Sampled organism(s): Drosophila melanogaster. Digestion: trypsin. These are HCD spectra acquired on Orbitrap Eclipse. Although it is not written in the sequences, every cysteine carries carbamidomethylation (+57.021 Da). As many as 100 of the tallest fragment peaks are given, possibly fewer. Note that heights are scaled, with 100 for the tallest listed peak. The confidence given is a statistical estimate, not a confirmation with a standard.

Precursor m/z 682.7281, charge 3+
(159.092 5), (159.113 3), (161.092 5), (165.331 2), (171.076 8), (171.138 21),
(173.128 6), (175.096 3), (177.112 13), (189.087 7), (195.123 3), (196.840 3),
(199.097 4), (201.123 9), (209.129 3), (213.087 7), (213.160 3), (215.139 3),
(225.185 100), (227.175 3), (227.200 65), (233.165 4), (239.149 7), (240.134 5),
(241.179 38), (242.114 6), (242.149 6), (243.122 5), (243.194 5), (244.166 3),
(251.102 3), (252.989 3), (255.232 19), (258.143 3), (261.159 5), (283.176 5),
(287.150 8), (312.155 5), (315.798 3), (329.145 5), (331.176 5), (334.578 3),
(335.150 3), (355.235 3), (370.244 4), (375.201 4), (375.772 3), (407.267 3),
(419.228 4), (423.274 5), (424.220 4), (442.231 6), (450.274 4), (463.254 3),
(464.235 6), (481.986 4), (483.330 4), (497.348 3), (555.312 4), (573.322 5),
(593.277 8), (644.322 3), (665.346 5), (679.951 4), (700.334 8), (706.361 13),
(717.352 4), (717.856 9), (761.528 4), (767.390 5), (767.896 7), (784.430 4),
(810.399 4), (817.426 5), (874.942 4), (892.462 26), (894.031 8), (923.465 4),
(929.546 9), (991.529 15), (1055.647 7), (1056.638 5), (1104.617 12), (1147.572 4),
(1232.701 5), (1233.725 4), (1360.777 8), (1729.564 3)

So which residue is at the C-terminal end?
Lysine, K.

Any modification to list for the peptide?
No reportable modification.

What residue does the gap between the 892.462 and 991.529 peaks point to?
Delta = 99.067; match: valine (V) (residue mass 99.068).

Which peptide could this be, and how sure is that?
STASILIQKLVSVLESTEK
Confidence: 99%

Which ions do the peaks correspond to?
a2 at 161.092, b2-H2O at 171.076, b2 at 189.087, b3-H2O at 242.114, y2-H2O at 258.143, b4-H2O at 329.145, int(LIQ) at 355.235, int(IQK) at 370.244, b5-H2O at 442.231, y4 at 464.235, int(LIQK) at 483.330, b6-H2O at 555.312, b6 at 573.322, y5 at 593.277, y6 at 706.361, y8 at 892.462, y16 2+ at 894.031, y17 2+ at 929.546, y9 at 991.529, b10 at 1055.647, y10 at 1104.617, y11 at 1232.701, y12 at 1360.777

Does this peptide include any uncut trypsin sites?
1; cleavage was missed after K9.

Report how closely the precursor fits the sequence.
m/z calculated: 682.7279. Resulting error: +0.2 ppm.

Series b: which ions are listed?
b2, b6 and b10.

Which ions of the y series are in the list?
y4, y5, y6, y8, y9, y10, y11, y12, y16 and y17.